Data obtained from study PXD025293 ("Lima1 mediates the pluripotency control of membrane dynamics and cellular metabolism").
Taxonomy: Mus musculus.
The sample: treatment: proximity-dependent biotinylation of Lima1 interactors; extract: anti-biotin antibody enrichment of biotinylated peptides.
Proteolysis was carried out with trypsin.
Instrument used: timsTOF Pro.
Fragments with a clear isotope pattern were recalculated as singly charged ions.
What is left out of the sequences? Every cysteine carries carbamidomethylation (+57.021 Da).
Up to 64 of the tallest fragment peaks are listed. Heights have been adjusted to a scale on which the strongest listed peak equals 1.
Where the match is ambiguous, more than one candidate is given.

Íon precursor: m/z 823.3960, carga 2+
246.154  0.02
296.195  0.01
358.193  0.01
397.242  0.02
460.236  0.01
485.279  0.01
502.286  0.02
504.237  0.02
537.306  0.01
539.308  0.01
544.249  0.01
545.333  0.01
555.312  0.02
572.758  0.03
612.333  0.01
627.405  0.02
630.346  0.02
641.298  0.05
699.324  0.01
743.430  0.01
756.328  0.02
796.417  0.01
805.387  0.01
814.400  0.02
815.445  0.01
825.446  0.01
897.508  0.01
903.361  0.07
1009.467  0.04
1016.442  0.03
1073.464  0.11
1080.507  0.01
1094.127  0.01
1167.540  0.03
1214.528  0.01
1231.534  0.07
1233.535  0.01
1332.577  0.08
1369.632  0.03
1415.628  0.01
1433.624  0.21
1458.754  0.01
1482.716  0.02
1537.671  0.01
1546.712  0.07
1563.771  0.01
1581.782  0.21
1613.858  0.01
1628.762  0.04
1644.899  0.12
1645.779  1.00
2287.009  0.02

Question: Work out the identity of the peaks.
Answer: 1645.779 (prec); 1433.624 (y(13)); 1073.464 (y(9)); 1332.577 (y(12)); 1546.712 (y(14)); 903.361 (y(7)); 1231.534 (y(11)); 641.298 (y(5)); 1009.467 (y(9)-CH4SO); 572.758 (y(10)++); 1167.540 (y(11)-CH4SO); 1369.632 (y(13)-CH4SO); 1016.442 (y(8)); 504.237 (y(4)); 502.286 (b(5)); 246.154 (y(2)); 397.242 (b(4)-H2O); 630.346 (b(7)); 756.328 (y(6)); 555.312 (b(6)-H2O); 1482.716 (y(14)-CH4SO); 814.400 (prec-H2O++); 296.195 (b(3)-H2O); 743.430 (b(8)); 1214.528 (y(11)-NH3); 1080.507 (y(10)-CH4SO); 1415.628 (y(13)-H2O); 612.333 (b(7)-H2O)

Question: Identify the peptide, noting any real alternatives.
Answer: VLTTSAGIM[Oxidation]DHEEAR
ID confidence: 99%
Next best: nothing close

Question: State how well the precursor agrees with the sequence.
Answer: Error in ppm: -0.2 (calculated m/z 823.3961).

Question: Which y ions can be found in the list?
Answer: y2, y4, y5, y6, y7, y8, y9, y10, y11, y12, y13 and y14.

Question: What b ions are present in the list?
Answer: b5, b7 and b8.

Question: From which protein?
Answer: Small ribosomal subunit protein uS8 (Rps15a, P62245), residues 103 to 117.